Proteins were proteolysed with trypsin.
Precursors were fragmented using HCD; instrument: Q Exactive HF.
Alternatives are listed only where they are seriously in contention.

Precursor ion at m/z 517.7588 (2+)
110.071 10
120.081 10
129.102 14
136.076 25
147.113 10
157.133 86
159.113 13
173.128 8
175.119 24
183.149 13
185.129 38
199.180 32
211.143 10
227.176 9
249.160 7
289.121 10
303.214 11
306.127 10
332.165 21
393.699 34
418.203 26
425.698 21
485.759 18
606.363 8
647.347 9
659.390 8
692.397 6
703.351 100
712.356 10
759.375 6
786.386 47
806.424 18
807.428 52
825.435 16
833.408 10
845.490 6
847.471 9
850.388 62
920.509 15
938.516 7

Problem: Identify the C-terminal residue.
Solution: Arginine, symbol R.

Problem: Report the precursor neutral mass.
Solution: 1033.503 Da [(m/z − 1.00728) × 2].

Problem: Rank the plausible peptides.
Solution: AIM(ox)WVNER
P(correct): 90%

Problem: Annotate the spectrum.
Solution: 175.119 = y1, 418.203 = y3, 703.351 = y5, 850.388 = y6, 425.698 = y6²⁺, 185.129 = b2, 332.165 = b3, 786.386 = y6-CH4SO, 393.699 = y6-CH4SO²⁺, 157.133 = a2, 485.759 = precursor-CH4SO²⁺

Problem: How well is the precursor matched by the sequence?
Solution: The m/z calculates to 517.7580, so the error is +1.5 ppm.

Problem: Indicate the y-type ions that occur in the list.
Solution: y1, y3, y5 and y6.

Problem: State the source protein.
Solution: Desmoplakin-like (F2P81_000545, A0A6A4TXT8), residues 357 to 364 (shared; other genes: 2).

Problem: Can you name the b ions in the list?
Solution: b2 and b3.